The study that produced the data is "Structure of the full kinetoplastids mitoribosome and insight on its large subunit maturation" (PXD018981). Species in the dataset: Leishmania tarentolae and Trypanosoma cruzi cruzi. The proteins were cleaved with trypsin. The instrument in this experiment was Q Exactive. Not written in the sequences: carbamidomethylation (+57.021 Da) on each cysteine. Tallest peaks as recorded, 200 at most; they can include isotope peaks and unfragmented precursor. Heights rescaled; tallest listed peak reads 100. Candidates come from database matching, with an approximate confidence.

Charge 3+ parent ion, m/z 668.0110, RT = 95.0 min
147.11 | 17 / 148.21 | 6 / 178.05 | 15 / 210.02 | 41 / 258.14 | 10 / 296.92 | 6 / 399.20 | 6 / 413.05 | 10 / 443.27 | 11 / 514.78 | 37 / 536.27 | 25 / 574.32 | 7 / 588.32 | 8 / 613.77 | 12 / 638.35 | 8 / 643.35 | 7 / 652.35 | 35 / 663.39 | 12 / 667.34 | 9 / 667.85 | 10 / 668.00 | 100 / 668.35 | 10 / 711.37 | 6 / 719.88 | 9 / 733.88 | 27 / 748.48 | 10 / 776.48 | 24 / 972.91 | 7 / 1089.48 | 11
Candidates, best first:
- LPRPQALHDFQYPYEK (prob. 99%)
Chemical formula: C94H136N24O25
Precursor mass error: +0.2 ppm
Precursor neutral mass: 2001.011 Da
Stretches of unproven order: L1-A6, P13-E15
What each peak is: 147.11 = y1; 258.14 = y2-H2O; 514.78 = b9^2; 536.27 = y4; 588.32 = b10^2; 613.77 = y9^2; 643.35 = b11-H2O^2; 652.35 = b11^2; 663.39 = b6; 668.00 = p^3; 733.88 = b12^2; 748.48 = a7; 776.48 = b7; 1089.48 = y8